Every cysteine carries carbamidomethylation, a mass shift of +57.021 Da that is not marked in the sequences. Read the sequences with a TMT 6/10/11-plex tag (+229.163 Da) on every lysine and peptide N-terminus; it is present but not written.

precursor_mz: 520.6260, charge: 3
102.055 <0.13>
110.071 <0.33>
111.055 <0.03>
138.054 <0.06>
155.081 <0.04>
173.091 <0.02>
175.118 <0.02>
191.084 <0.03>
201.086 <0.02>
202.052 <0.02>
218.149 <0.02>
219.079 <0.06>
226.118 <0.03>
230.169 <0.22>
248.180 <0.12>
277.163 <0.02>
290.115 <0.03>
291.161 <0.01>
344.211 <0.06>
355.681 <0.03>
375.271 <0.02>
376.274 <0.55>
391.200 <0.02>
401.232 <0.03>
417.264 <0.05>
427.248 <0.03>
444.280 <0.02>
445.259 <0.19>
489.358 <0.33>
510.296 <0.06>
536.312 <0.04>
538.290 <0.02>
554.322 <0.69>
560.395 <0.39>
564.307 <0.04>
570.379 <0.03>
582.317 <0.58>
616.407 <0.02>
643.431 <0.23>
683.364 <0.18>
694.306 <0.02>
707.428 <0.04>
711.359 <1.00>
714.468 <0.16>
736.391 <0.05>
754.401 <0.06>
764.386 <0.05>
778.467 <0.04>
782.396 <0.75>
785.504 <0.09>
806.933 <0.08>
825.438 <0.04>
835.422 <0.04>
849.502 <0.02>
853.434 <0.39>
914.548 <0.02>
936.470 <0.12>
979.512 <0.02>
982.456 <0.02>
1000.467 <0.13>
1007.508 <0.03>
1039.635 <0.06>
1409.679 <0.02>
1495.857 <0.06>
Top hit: NTHEAAM[+15.9949]AIK
Assignment confidence: almost certain, 99%
Alternative assignments: none found
Modifications: oxidation on M7 | Molecular formula: C61[13C]8H116N16[15N]2O20S | Precursor mass error: +1.2 ppm | Intensity explained: 88% | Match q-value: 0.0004 | Protein match: Large ribosomal subunit protein uL22 (NEMVEDRAFT_v1g162224, A7RSF0) | Protein positions: 28-37 | Species: Nematostella vectensis | Measured neutral mass: 1558.856 Da | Residues whose order the peaks leave open: none
Fragment ions:
ion	m/z
y1	376.274
y2	489.358
y3	560.395
y4	707.428
y5	778.467
y6	849.502
b1	344.211
b2	445.259
b3	582.317
b4	711.359
b5	782.396
b6	853.434
b7	1000.467
y4-CH4SO	643.431
y5-CH4SO	714.468
y6-CH4SO	785.504
y7-CH4SO	914.548
b2-H2O	427.248
b3-H2O	564.307
b5-H2O	764.386
b6-H2O	835.422
b7-CH4SO	936.470
b7-H2O	982.456
b8-CH4SO	1007.508
a2	417.264
a3	554.322
a4	683.364
a5	754.401
a6	825.438
internal EA-CO	173.091
internal AM[+15.9949]-CO	191.084
internal EA	201.086
internal AM[+15.9949]	219.079
internal AAM[+15.9949]	290.115
imm(E)	102.055
imm(H)	110.071
whole tag	230.169

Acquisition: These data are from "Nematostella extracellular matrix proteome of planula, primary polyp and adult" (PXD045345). The biological source of the sample is Nematostella vectensis. Sample details: material: decellularized mesoglea (extracellular matrix). Cleaved with trypsin. The mass spectrometer used for acquisition was Q Exactive.